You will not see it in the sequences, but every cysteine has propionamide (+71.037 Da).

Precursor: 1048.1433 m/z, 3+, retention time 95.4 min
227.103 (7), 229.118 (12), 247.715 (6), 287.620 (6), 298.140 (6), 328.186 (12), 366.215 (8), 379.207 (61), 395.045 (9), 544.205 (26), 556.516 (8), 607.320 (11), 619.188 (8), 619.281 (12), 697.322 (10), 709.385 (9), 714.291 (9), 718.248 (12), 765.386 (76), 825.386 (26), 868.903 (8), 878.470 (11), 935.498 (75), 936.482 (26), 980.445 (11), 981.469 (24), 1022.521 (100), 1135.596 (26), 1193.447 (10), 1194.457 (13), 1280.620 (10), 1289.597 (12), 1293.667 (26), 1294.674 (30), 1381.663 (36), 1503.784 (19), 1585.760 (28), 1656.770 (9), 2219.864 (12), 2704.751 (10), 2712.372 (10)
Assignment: EVVTSEDGSDCPEAMDLGTLSGIGTLDGFR
Estimated confidence: 90%
Mods: only the fixed ones
Chemical formula: C130H208N34O52S2
Monoisotopic mass: 3141.4118 Da
Precursor mass error: -1.2 ppm
Explained intensity: 62%
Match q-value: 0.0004
Observed mass: 3141.408 Da
What each peak is: 227.103 internal-PE; 229.118 b2; 298.140 internal-PEA; 328.186 b3; 379.207 y3; 544.205 internal-PEAMD; 607.320 y5; 765.386 y7; 878.470 y8; 935.498 y9; 1022.521 y10; 1135.596 y11; 1193.447 b11; 1194.457 b11 M+1; 1293.667 y13; 1294.674 y13 M+1; 1503.784 y15-H2O
Apparently also in the isolation window: VLLDAGFTNELVQNYWSK (2+), giving 825.386 y6; 1280.620 y10; 1381.663 y11; 1585.760 y13

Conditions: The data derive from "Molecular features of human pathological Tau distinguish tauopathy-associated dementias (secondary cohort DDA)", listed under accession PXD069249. In terms of species, the sample is from Homo sapiens. Pathological Tau was isolated from post-mortem brain tissue of people with different tauopathies to find disease-specific molecular features. This subset compares progressive supranuclear palsy, corticobasal degeneration and Pick's disease in one brain region (Brodmann area 39). Sample conditions: material: brain tissue, Brodmann area 39; extract: sarkosyl-insoluble fraction; clinical group: progressive supranuclear palsy. Protease for the digest: trypsin. Peptides were fragmented with HCD and the spectra were recorded on Q Exactive HF.